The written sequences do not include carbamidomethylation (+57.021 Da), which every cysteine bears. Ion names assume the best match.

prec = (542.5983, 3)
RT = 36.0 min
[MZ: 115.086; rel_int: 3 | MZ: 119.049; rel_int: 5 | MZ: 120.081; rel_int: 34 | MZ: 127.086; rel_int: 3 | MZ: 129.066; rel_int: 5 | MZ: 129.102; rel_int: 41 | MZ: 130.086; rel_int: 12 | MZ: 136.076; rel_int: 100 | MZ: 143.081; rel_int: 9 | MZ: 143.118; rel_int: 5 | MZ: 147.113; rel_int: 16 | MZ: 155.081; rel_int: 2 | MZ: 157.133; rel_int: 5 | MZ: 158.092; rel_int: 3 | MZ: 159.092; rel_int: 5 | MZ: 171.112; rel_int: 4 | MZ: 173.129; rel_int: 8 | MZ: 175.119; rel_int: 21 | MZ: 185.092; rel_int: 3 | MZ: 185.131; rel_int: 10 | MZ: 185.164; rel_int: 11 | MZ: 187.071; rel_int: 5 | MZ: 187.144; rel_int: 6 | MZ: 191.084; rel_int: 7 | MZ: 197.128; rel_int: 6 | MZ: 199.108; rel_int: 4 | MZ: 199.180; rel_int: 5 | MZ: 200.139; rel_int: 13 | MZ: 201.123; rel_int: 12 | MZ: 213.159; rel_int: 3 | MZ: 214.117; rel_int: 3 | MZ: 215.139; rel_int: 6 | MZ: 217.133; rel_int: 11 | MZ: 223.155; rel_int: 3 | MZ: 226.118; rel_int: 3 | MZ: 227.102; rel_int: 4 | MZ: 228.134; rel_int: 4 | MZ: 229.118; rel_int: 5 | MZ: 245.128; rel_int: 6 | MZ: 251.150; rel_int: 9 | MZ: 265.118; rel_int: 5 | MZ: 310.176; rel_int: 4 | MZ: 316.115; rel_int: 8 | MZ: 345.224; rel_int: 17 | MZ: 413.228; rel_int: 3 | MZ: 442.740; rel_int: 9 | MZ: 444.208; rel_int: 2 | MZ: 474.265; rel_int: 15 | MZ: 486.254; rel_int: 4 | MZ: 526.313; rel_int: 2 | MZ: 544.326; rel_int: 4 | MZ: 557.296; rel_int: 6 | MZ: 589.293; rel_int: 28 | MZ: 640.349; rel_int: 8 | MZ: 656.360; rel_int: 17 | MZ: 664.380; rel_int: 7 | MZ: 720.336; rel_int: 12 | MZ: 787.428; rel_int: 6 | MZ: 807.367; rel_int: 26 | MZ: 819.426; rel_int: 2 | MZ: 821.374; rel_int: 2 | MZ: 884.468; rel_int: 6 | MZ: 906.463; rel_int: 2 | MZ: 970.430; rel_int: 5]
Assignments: 175.119 -> y1 +R, 345.224 -> y3 +GI, 474.265 -> y4 +E, 589.293 -> y5 +D, 720.336 -> y6 +M, 807.367 -> y7 +S, 970.430 -> y8 +Y, 656.360 -> b6, 819.426 -> b7 +Y, 906.463 -> b8 +S, 158.092 -> y1-NH3, 199.108 -> b4-NH3 2+, 143.118 -> internal GI-CO, 171.112 -> internal GI, 187.071 -> internal GE, 316.115 -> internal GEE, 444.208 -> internal KGEE, 136.076 -> immonium Y
Proposed peptide: VKGEEIYSMDEGIR
Chance of being right: 99%
Modifications: none | Elemental formula: C69H112N18O25S | Monoisotopic mass: 1624.7767 Da | Precursor mass error: -2.2 ppm | Share of listed intensity explained: 45% | Bond coverage: 7 of 13 | Organism: Homo sapiens | Residues the ladder does not order: V1-I6, G12-I13

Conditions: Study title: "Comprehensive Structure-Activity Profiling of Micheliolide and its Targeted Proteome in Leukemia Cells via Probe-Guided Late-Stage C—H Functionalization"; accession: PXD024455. Sample from Homo sapiens. The sample: strain: M9-ENL1; material: cell lysate; extract: neutravidin pull-down with biotinylated micheliolide probe. Protein digestion was performed with trypsin. Instrument: Q Exactive Plus, HCD.